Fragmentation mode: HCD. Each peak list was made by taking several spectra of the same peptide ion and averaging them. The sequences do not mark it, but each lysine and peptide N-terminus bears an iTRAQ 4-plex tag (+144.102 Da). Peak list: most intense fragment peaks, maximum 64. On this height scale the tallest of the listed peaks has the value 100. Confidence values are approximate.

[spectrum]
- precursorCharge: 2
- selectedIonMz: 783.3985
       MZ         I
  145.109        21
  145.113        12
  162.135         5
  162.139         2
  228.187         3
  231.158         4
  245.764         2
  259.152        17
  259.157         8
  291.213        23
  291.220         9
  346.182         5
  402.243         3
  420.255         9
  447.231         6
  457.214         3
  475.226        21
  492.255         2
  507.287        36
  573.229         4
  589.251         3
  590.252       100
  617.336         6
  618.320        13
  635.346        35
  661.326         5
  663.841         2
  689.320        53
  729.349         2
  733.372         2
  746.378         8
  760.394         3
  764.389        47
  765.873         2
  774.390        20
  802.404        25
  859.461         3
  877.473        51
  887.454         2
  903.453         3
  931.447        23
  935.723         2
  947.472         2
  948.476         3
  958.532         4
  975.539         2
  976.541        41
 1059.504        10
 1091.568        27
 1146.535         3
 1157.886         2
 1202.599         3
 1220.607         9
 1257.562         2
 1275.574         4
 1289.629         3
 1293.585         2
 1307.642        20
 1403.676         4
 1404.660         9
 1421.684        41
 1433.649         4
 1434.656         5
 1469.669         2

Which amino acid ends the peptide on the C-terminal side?
The residue is lysine (K).

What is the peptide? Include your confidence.
NSEDVLEQSEK
Confidence in the match: very high, 99%
Competing matches: -

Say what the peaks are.
y1 +K at 291.213 | y2 +E at 420.255 | y3 +S at 507.287 | y4 +Q at 635.346 | y5 +E at 764.389 | y6 +L at 877.473 | y7 +V at 976.541 | y8 +D at 1091.568 | y9 +E at 1220.607 | y10 +S at 1307.642 | b1 +N at 259.152 | b2 +S at 346.182 | b3 +E at 475.226 | b4 +D at 590.252 | b5 +V at 689.320 | b6 +L at 802.404 | b7 +E at 931.447 | b8 +Q at 1059.504 | b9 +S at 1146.535 | b10 +E at 1275.574 | y2-18 at 402.243 | y4-18 at 617.336 | y4-17 at 618.320 | y5-18 at 746.378 | y6-18 at 859.461 | y7-18 at 958.532 | y9-18 at 1202.599 | y10-18 at 1289.629 | b3-18 at 457.214 | b4-17 at 573.229 | b10-18 at 1257.562 | a1 at 231.158 | a3 at 447.231 | a5 at 661.326 | a7 at 903.453 | precursor-18^2 at 774.390 | intact tag at 145.109

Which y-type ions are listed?
y1, y2, y3, y4, y5, y6, y7, y8, y9 and y10.